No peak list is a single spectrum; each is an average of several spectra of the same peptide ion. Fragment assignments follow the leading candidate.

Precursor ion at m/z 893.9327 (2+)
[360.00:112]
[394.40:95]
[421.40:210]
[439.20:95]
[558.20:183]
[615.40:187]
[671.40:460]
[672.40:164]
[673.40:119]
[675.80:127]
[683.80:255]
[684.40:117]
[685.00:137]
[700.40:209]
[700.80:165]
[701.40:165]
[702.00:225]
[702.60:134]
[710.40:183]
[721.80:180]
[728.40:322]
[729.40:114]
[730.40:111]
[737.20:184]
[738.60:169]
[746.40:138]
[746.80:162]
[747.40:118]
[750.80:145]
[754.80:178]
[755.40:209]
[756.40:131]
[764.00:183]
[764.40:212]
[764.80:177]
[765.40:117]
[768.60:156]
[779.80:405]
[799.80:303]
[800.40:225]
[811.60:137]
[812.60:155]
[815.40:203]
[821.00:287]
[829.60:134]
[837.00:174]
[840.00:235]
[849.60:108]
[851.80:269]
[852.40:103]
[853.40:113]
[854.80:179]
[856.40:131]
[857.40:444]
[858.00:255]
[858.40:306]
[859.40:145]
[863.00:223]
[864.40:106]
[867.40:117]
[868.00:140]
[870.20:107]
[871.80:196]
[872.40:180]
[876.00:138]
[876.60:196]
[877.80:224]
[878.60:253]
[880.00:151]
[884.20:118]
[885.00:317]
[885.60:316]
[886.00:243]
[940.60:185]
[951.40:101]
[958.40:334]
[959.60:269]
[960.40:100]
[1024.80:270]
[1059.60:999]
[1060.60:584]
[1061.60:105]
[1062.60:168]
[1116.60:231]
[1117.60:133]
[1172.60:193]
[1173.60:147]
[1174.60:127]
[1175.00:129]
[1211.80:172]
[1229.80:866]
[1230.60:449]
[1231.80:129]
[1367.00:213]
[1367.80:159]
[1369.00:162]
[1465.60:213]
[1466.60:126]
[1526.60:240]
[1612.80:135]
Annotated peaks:
y3 or b3 421.40
b4 558.20
b5 or y11++ 615.40
y5 671.40
y5 isotope 672.40
a6 700.40
b6-H2O 710.40
b6 728.40
b6 isotope 729.40
y13++ 764.00
y6 800.40
y7 857.40
precursor-H2O++ 885.00
y8 958.40
y9 1059.60
y9 isotope 1060.60
b10 1116.60
b10 isotope 1117.60
y10 1172.60
y10 isotope 1173.60
y11 1229.80
y13 1526.60
b14 1612.80
Plausible peptides:
1. FIC[+57.0215]HGLTTGESYVFR	confident
Modifications: carbamidomethylation on C3; Chemical formula: C81H119N21O23S; Calculated mass: 1785.8508 Da; Share of listed intensity explained: 34%; Backbone bonds with an ion: 9 of 14

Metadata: Source organism: Danio rerio. Spectra were acquired by CID fragmentation. Fragment tolerance: 0.5 m/z.